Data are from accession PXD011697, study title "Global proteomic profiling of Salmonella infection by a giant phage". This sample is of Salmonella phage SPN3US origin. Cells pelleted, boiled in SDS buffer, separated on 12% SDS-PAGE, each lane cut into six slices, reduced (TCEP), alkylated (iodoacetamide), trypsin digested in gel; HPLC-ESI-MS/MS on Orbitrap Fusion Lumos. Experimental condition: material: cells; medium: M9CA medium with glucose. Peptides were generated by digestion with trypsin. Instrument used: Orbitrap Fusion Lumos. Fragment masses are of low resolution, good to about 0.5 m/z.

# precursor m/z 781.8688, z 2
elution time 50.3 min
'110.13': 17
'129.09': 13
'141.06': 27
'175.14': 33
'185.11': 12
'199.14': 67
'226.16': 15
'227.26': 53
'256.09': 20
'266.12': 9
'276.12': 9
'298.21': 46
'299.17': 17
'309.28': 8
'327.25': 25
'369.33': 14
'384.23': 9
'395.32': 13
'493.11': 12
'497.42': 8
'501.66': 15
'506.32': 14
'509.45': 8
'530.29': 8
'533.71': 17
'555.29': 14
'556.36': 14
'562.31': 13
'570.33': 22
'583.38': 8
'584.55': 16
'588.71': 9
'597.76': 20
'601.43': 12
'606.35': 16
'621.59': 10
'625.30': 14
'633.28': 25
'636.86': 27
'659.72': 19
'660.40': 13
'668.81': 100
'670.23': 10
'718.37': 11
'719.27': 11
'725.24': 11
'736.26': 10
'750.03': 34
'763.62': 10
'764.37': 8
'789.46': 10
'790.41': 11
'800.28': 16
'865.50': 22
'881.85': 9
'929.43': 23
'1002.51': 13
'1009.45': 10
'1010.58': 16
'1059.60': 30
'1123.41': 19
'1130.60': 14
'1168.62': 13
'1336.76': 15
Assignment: ILAAAGHEDDFM(ox)TR
Confidence in the match: 0.99
Modified residues: oxidation on M12
Molecular formula: C66H103N19O23S
Mass error: +2.3 ppm
Cleavages seen: 10 of 13
Protein match: Putative major capsid protein (SPN3US_0075, G5DEG8)
Residues: 80-93
Neutral mass: 1561.723 Da
Order not fixed by the main ion series: F11-M12
Marked peaks: 110.13 = imm(H) | 175.14 = y1+ | 199.14 = a2+ | 227.26 = b2+ | 276.12 = y2+ | 298.21 = b3+ | 369.33 = b4+ | 497.42 = b6+ | 533.71 = y8++ | 562.31 = y9++ | 570.33 = y4+ | 597.76 = y10++ | 606.35 = a7+ | 633.28 = y11++ | 668.81 = y12++ | 800.28 = y6+ | 929.43 = y7+ | 1123.41 = y9+